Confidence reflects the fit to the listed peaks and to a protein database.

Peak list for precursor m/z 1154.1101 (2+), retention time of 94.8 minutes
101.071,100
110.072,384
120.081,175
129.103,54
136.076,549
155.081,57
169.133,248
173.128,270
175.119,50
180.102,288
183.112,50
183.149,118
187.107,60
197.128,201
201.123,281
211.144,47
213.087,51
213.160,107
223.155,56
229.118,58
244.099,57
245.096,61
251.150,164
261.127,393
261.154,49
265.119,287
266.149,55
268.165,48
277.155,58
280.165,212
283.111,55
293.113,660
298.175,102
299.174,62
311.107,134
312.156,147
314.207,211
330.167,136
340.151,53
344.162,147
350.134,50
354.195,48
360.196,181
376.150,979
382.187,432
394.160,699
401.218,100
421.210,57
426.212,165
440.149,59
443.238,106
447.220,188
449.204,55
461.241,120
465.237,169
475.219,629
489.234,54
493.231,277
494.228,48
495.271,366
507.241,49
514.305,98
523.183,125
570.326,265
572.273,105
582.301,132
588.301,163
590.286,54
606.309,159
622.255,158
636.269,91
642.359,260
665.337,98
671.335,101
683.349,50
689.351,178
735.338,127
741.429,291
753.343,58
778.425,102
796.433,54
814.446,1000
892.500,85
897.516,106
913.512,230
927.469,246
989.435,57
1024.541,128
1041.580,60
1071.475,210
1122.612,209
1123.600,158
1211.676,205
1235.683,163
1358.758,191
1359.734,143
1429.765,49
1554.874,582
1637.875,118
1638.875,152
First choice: YETVIM[Oxidation]PVFGIQVPFHISTI [confident, 99%]
Molecular formula: C110H167N23O29S | Monoisotopic mass: 2306.2021 Da | Mass error: +1.5 ppm | Matched intensity: 71% | Backbone bonds with an ion: 11 of 19 | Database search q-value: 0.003 | Taxon: Drosophila melanogaster | Order taken from the database: Y1-E2, P7-V8, G10-I11, P14-F15, H16-I20
Peak assignments: 814.446 is y7, 376.150 is b3-H2O, 394.160 is b3, 293.113 is b2, 475.219 is b4-H2O, 1554.874 is y14, 136.076 is immonium Y, 382.187 is internal-PFH, 261.127 is internal-IM[Oxidation], 110.072 is immonium H, 495.271 is internal-PFHI, 265.119 is a2, 201.123 is internal-TV, 493.231 is b4, 173.128 is internal-TV-CO, 570.326 is y5, 642.359 is internal-PVFGIQ, 169.133 is internal-PV-CO, 913.512 is y8, 314.207 is internal-TVI, 1211.676 is y11, 197.128 is internal-PV, 1358.758 is y12, 360.196 is internal-VIM[Oxidation], 689.351 is b6-CH4SO, 120.081 is immonium F, 465.237 is a4, 251.150 is internal-HI, 588.301 is b5-H2O, 606.309 is b5, 312.156 is internal-ETV-H2O, 344.162 is internal-M[Oxidation]PV, 330.167 is internal-ETV, 582.301 is internal-PFHIS, 1024.541 is y9-NH3, 735.338 is b6-H2O, 461.241 is internal-TVIM[Oxidation], 213.160 is internal-VI, 101.071 is immonium Q, 401.218 is internal-PVFG, 514.305 is internal-PVFGI, 299.174 is internal-GIQ, 245.096 is internal-M[Oxidation]P, 1041.580 is y9, 753.343 is b6, 223.155 is internal-HI-CO, 796.433 is y7-H2O, 683.349 is internal-PFHIST, 183.112 is internal-TV-H2O, 1429.765 is b13-CH4SO

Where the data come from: The sample derives from Drosophila melanogaster. Enzyme used for proteolysis: trypsin. Spectra from Q Exactive, fragmentation method HCD.